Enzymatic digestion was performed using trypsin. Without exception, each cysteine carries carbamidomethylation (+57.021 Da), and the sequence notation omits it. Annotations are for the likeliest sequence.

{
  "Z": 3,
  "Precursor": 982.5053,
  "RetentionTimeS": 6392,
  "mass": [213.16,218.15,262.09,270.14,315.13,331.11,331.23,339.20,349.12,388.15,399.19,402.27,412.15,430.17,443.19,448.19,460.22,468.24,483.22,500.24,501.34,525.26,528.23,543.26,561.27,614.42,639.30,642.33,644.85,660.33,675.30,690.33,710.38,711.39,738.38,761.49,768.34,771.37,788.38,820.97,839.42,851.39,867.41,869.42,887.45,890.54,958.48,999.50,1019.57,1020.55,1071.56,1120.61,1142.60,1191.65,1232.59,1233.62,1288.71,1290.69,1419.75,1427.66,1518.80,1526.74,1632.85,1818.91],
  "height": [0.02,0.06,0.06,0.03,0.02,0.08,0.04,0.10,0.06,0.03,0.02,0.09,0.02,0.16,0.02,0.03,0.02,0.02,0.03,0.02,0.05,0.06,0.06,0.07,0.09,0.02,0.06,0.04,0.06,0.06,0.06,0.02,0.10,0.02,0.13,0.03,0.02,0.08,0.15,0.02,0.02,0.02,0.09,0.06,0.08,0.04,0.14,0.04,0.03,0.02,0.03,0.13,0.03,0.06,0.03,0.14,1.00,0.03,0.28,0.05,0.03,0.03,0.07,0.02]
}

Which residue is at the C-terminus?
The residue is lysine (K).

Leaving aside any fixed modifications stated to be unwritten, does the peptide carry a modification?
Nope.

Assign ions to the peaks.
ion	m/z
y2 +AK	218.15
y3 +L	331.23
y4 +A	402.27
y5 +V	501.34
y6 +L	614.42
y7 +F	761.49
y8 +E	890.54
y9 +E	1019.57
y10 +T	1120.61
y11 +A	1191.65
y12 +P	1288.71
y12²⁺	644.85
y13 +M	1419.75
y13²⁺	710.38
y14 +V	1518.80
y16 +GG	1632.85
y18 +GE	1818.91
b2 +TC	262.09
b3 +S	349.12
b4 +V	448.19
b5 +I	561.27
b6 +V	660.33
b9 +EPI	999.50
b14	1427.66
b15 +V	1526.74
y25-NH3²⁺	1290.69
b3-H2O	331.11
b4-H2O	430.17
b5-H2O	543.26
b6-H2O	642.33
b7-H2O	771.37
VI internal	213.16
PAT internal	270.14
QGE internal	315.13
PIQ internal	339.20
CSVI internal	460.22
EPIQ internal	468.24
PIQGE internal	525.26

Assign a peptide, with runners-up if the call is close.
TCSVIVEPIQGEGGVMPATEEFLVALAK
Posterior probability: 99%